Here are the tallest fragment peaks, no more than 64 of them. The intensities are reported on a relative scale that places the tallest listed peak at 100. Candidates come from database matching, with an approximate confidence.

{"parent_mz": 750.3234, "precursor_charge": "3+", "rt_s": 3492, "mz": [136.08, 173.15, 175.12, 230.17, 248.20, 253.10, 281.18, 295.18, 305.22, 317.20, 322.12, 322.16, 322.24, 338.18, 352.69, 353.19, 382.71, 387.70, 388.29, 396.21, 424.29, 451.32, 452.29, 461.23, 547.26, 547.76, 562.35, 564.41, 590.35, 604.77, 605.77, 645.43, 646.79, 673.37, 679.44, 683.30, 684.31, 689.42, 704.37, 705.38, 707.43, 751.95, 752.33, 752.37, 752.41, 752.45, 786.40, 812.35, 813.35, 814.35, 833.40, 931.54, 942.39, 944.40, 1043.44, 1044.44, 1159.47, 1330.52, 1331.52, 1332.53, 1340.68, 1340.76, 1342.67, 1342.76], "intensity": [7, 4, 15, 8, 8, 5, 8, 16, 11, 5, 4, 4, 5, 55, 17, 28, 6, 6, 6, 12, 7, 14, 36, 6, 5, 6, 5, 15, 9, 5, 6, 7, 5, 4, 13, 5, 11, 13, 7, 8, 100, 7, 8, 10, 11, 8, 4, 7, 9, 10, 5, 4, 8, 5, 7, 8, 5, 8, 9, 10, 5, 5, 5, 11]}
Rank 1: (tmtpro)-FHDSEGDDTEETEDYR (confidence 99%)
PTMs: a TMTpro tag on the N-terminus
Theoretical neutral mass: 2247.9365 Da
Precursor mass error: +5.3 ppm
Share of listed intensity explained: 29%
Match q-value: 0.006
Neutral mass: 2247.948 Da
Ion assignments:
y2 338.18
b1 452.29
b3(2+) 352.69
b2(2+) 295.18
y1 175.12
b4(2+) 396.21
whole tag 305.22
y6 812.35
b3 704.37
imm Y 136.08
a1 424.29
y5 683.30

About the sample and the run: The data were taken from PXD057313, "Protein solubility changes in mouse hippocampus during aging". This sample is of Mus musculus origin. Conditions of this sample: run type: fraction series; material: hippocampus; fraction: 13. Digest: trypsin. MS/MS on Orbitrap Exploris 480, fragmentation by HCD.